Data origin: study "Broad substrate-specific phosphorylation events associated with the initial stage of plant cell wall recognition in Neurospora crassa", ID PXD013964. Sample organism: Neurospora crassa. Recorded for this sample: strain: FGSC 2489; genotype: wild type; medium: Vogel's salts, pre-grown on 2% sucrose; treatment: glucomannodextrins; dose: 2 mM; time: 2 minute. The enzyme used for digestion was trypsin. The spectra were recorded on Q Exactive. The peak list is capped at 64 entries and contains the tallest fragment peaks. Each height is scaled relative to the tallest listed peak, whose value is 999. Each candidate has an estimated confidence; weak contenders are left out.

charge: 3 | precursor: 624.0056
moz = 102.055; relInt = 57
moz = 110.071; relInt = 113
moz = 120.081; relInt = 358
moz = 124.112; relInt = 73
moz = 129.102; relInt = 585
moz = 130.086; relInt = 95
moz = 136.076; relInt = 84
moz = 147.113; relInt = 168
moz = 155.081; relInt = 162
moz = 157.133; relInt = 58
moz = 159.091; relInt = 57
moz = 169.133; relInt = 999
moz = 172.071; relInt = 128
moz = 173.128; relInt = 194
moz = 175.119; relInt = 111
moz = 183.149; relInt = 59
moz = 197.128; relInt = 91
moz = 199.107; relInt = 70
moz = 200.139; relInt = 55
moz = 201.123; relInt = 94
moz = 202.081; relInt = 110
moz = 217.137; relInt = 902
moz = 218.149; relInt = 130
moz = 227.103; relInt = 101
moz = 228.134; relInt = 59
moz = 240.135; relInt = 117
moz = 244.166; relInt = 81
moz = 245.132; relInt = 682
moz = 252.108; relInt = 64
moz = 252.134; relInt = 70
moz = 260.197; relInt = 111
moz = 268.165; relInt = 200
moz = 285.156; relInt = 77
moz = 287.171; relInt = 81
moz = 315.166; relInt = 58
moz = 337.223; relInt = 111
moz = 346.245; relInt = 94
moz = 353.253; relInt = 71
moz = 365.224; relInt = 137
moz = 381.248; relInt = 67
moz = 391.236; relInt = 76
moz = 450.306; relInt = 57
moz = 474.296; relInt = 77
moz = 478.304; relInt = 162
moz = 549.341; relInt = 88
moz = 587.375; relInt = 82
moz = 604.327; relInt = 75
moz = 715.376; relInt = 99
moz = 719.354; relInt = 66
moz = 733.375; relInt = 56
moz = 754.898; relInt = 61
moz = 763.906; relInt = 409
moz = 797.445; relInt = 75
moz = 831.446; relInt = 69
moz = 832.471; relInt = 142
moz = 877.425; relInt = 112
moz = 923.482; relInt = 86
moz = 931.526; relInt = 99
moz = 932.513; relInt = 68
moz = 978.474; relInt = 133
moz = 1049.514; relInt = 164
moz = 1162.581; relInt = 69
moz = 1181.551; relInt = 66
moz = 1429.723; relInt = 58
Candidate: LMVPPGLLATGTDEEKAK
ID confidence: almost certain, 99%
Mods: none; Chemical formula: C82H140N20O27S; Error: +1.7 ppm; Share of listed intensity explained: 49%; Bond coverage: 12 of 17; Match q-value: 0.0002; Protein match: Curved DNA-binding protein (NCU00422, U9W548); Protein's organism: Neurospora crassa; Measured neutral mass: 1868.995 Da
Peak assignments:
moz = 102.055; relInt = 57; annotation = E immonium
moz = 110.071; relInt = 113; annotation = unassigned
moz = 120.081; relInt = 358; annotation = unassigned
moz = 124.112; relInt = 73; annotation = unassigned
moz = 129.102; relInt = 585; annotation = y1-H2O
moz = 130.086; relInt = 95; annotation = y1-NH3
moz = 136.076; relInt = 84; annotation = unassigned
moz = 147.113; relInt = 168; annotation = y1
moz = 155.081; relInt = 162; annotation = unassigned
moz = 157.133; relInt = 58; annotation = unassigned
moz = 159.091; relInt = 57; annotation = unassigned
moz = 169.133; relInt = 999; annotation = unassigned
moz = 172.071; relInt = 128; annotation = unassigned
moz = 173.128; relInt = 194; annotation = unassigned
moz = 175.119; relInt = 111; annotation = unassigned
moz = 183.149; relInt = 59; annotation = unassigned
moz = 197.128; relInt = 91; annotation = unassigned
moz = 199.107; relInt = 70; annotation = unassigned
moz = 200.139; relInt = 55; annotation = y2-H2O
moz = 201.123; relInt = 94; annotation = y2-NH3
moz = 202.081; relInt = 110; annotation = unassigned
moz = 217.137; relInt = 902; annotation = a2
moz = 218.149; relInt = 130; annotation = y2
moz = 227.103; relInt = 101; annotation = unassigned
moz = 228.134; relInt = 59; annotation = unassigned
moz = 240.135; relInt = 117; annotation = unassigned
moz = 244.166; relInt = 81; annotation = unassigned
moz = 245.132; relInt = 682; annotation = b2
moz = 252.108; relInt = 64; annotation = unassigned
moz = 252.134; relInt = 70; annotation = internal-PPG
moz = 260.197; relInt = 111; annotation = unassigned
moz = 268.165; relInt = 200; annotation = internal-PGL
moz = 285.156; relInt = 77; annotation = unassigned
moz = 287.171; relInt = 81; annotation = unassigned
moz = 315.166; relInt = 58; annotation = unassigned
moz = 337.223; relInt = 111; annotation = unassigned
moz = 346.245; relInt = 94; annotation = y3
moz = 353.253; relInt = 71; annotation = unassigned
moz = 365.224; relInt = 137; annotation = unassigned
moz = 381.248; relInt = 67; annotation = internal-PGLL
moz = 391.236; relInt = 76; annotation = unassigned
moz = 450.306; relInt = 57; annotation = unassigned
moz = 474.296; relInt = 77; annotation = unassigned
moz = 478.304; relInt = 162; annotation = internal-PPGLL
moz = 549.341; relInt = 88; annotation = internal-PPGLLA
moz = 587.375; relInt = 82; annotation = unassigned
moz = 604.327; relInt = 75; annotation = y5
moz = 715.376; relInt = 99; annotation = y14++
moz = 719.354; relInt = 66; annotation = y6
moz = 733.375; relInt = 56; annotation = unassigned
moz = 754.898; relInt = 61; annotation = y15-H2O++
moz = 763.906; relInt = 409; annotation = y15++
moz = 797.445; relInt = 75; annotation = unassigned
moz = 831.446; relInt = 69; annotation = unassigned
moz = 832.471; relInt = 142; annotation = unassigned
moz = 877.425; relInt = 112; annotation = y8
moz = 923.482; relInt = 86; annotation = unassigned
moz = 931.526; relInt = 99; annotation = unassigned
moz = 932.513; relInt = 68; annotation = unassigned
moz = 978.474; relInt = 133; annotation = y9
moz = 1049.514; relInt = 164; annotation = y10
moz = 1162.581; relInt = 69; annotation = y11
moz = 1181.551; relInt = 66; annotation = unassigned
moz = 1429.723; relInt = 58; annotation = unassigned